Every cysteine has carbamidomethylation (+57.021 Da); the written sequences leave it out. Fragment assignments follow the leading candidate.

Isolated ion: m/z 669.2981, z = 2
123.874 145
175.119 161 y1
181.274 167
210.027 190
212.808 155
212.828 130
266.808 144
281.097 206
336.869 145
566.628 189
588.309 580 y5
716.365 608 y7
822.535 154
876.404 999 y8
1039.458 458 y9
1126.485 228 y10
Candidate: GGPSYCGAPTSQR, confident, 99%
Modified residues: only the fixed ones; Calculated mass: 1336.5830 Da; Cleavages seen: 6 of 12; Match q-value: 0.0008; Precursor neutral mass: 1336.582 Da; Specificity: one end was not made by the enzyme

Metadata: Proteolysis: trypsin. Fragmentation by HCD; spectra measured on Q Exactive.